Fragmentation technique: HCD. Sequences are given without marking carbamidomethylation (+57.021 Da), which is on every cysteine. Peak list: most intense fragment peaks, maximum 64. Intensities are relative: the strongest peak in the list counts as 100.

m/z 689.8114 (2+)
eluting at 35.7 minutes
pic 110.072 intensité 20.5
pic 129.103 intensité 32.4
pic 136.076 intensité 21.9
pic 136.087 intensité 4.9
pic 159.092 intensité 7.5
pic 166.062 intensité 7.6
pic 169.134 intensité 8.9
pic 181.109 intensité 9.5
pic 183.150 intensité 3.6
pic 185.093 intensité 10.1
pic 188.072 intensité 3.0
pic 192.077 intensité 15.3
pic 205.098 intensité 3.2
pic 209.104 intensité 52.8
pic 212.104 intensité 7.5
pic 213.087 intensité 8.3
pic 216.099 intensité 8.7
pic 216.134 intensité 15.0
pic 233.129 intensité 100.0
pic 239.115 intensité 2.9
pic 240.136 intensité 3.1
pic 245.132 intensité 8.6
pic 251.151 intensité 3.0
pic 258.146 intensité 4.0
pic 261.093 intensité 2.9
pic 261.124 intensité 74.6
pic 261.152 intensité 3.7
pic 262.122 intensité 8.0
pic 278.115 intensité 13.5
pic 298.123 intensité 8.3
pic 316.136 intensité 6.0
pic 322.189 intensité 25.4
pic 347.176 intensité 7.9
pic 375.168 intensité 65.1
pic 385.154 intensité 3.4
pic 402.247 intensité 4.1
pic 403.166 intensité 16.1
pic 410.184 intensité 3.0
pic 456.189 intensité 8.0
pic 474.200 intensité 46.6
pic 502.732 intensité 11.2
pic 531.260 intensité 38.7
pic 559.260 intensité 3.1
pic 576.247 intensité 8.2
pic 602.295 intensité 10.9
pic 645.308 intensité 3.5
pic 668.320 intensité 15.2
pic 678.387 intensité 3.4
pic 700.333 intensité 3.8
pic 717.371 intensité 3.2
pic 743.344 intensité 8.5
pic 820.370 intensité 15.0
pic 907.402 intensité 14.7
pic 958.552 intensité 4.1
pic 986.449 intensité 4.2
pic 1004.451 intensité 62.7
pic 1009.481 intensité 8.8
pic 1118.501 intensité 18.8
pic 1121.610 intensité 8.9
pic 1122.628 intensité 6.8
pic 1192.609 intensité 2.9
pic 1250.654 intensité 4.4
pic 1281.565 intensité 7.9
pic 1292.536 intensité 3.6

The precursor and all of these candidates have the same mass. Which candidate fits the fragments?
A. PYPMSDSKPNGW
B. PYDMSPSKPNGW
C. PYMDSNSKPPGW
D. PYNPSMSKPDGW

D, i.e. PYNPSMSKPDGW.

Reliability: 99%
Fragment matches:
136.08 imm. Y
159.09 imm. W
185.09 internal-PS
205.10 y1
212.10 internal-NP
213.09 internal-PD
216.13 internal-SK
233.13 a2
261.12 b2
262.12 y2
278.12 internal-YN
298.12 internal-PSM-18
316.14 internal-PSM
347.18 a3
375.17 b3
403.17 internal-PSMS
456.19 y4-18
474.20 y4
502.73 y9^2
531.26 a5
559.26 b5
602.30 y5
820.37 y7
907.40 y8
986.45 y9-18
1004.45 y9
1118.50 y10
1281.57 y11